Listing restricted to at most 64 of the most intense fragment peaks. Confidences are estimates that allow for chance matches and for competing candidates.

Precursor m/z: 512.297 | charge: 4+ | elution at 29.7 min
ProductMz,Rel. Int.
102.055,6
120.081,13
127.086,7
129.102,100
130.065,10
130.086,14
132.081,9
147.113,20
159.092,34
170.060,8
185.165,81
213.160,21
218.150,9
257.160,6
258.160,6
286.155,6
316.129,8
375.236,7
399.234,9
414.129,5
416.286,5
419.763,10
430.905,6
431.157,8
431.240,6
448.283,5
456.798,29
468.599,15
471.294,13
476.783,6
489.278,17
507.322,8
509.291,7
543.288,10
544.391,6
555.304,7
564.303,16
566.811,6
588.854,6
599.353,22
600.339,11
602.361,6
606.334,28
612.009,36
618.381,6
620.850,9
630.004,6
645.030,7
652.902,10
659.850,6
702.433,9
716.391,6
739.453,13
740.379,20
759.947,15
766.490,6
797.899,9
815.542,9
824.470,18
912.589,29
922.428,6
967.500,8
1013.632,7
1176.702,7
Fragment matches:
  147.113 y1 +K
  218.150 y2 +A
  416.286 y4 +VV
  815.542 y8
  912.589 y9 +P
  456.798 y9 2+
  1013.632 y10 +T
  507.322 y10 2+
  1176.702 y11 +Y
  588.854 y11 2+
  652.902 y12 2+ +K
  702.433 y13 2+ +V
  759.947 y14 2+ +D
  824.470 y15 2+ +E
  612.009 y16 3+ +W
  645.030 y17 3+ +V
  213.160 b2 +LV
  129.102 y1-H2O
  130.086 y1-NH3
  448.283 y9-NH3 2+
  185.165 a2
  258.160 int. VW-CO
  286.155 int. VW
  316.129 int. WE
  431.157 int. WED
  102.055 immonium E
  159.092 immonium W
Assignment: LVWEDVKYTPGTLKVVAK
Assignment confidence: secure, 99%
Intensity explained: 59%
Protein match: Glycoside hydrolase family 2 sugar binding (Amuc_0290, B2UMS6)
Stretches of unproven order: G11-K14
Probably mixed in: VILKDPETGKSMFLNLSR (4+), giving y3 375.236, y4 489.278, y5 602.361, y8 967.500

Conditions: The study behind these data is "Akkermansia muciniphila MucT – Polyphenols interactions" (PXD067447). Species: Akkermansia muciniphila ATCC BAA-835. Sample details: strain: MucT (ATCC BAA-835); material: cells; medium: basal medium; treatment: vehicle control; time: 21 h. Peptides were produced with trypsin as the protease. Mass spectrometer: Orbitrap Exploris 480. Fragmentation method: HCD.